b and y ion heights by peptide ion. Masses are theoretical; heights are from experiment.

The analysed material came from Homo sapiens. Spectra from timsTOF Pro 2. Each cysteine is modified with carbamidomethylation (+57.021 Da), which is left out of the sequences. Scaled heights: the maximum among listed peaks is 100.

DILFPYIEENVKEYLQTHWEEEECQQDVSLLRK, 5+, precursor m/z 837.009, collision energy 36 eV
{229.118, 57} [b2]
{342.202, 100} [b3]
{416.298, 42} [y3]
{489.271, 58} [b4]
{529.382, 36} [y4]
{616.414, 17} [y5]
{688.354, 71} [y11^2+]
{715.482, 41} [y6]
{817.396, 26} [y13^2+]
{830.509, 48} [y7]
{881.917, 15} [y14^2+]
{933.980, 22} [b15^2+]
{991.513, 21} [b8]
{1086.627, 27} [y9]
{1158.040, 52} [y18^2+]
{1234.599, 35} [b10]
{1360.635, 5} [y21^2+]

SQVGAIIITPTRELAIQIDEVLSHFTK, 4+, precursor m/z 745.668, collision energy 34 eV
{216.098, 100} [b2]
{395.229, 54} [y3]
{443.225, 61} [b5]
{532.288, 62} [y4]
{538.275, 63} [y9^2+]
{556.309, 31} [b6]
{594.817, 64} [y10^2+]
{619.320, 81} [y5]
{619.367, 68} [b12^2+]
{732.404, 38} [y6]
{775.949, 43} [b15^2+]
{782.477, 42} [b8]
{831.472, 39} [y7]
{832.491, 28} [b16^2+]
{883.525, 26} [b9]
{896.520, 80} [b17^2+]
{960.515, 27} [y8]
{1010.576, 29} [b19^2+]
{1049.071, 45} [y18^2+]
{1075.542, 38} [y9]
{1099.594, 82} [y19^2+]
{1156.136, 70} [y20^2+]
{1188.626, 25} [y10]
{1212.678, 59} [y21^2+]
{1269.220, 39} [y22^2+]
{1316.684, 82} [y11]